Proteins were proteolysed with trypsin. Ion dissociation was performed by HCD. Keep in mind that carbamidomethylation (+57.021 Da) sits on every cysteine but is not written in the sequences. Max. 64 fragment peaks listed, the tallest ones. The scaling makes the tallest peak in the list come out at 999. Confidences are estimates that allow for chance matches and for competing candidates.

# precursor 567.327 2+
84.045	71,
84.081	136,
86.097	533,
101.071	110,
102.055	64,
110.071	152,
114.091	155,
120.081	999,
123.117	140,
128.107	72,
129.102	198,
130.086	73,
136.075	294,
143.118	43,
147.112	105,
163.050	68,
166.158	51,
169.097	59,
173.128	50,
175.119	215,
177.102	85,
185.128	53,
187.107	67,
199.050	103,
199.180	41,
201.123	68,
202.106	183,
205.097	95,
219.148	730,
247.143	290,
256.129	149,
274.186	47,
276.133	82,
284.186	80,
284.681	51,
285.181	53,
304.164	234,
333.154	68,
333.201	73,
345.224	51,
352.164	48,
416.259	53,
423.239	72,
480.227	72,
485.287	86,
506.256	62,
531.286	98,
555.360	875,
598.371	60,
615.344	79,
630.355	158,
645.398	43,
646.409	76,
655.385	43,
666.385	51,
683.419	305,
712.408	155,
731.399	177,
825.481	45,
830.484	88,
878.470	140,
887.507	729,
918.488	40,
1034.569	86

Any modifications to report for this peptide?
No modification to report.

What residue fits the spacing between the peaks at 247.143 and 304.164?
The residue mass of glycine (G) is 57.021, which matches the gap of 57.021.

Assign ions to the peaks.
84.045 imm(Q-NH3) | 86.097 imm(L/I) | 101.071 imm(Q) | 120.081 imm(F) | 175.119 y1 | 177.102 FG-CO internal | 185.128 LA internal | 205.097 FG internal | 219.148 a2 | 247.143 b2 | 274.186 y2 | 276.133 FQ internal | 304.164 b3 | 333.154 GFQ internal | 345.224 y3 | 352.164 FGF internal | 555.360 y5 | 666.385 y6-NH3 | 683.419 y6 | 830.484 y7 | 887.507 y8 | 1034.569 y9

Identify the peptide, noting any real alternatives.
VFGFQPLAVR 0.99

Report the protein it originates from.
4-hydroxyphenylpyruvate dioxygenase-like protein (Hpdl, Q8K248), residues 28 to 37.

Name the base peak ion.
m/z 120.081 is due to imm(F), that is, the immonium ion of phenylalanine.

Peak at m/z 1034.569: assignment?
The ion at m/z 1034.569 is y9, corresponding to the last 9 residues (FGFQPLAVR), charge 1+.

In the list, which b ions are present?
b2 and b3.